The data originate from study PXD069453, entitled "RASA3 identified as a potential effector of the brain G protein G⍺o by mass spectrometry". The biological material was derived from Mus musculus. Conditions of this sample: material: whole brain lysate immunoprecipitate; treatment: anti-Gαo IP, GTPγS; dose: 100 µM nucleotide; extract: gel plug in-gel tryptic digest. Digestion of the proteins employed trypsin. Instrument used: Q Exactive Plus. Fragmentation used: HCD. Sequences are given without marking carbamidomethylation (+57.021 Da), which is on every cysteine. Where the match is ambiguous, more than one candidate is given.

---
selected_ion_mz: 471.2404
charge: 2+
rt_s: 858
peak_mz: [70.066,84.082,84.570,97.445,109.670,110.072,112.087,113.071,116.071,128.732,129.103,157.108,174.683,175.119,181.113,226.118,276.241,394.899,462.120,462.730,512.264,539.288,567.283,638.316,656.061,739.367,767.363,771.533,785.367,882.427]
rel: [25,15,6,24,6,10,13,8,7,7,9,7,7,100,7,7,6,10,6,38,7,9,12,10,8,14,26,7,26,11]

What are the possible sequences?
{"RLCHAER": "98%"}

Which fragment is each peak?
m/z 110.072: immonium H
m/z 112.087: immonium R-NH3
m/z 157.108: y1-H2O
m/z 175.119: y1
m/z 462.730: precursor-NH3++
m/z 512.264: y4
m/z 539.288: a4
m/z 567.283: b4
m/z 638.316: b5
m/z 739.367: a6
m/z 767.363: b6
m/z 785.367: y6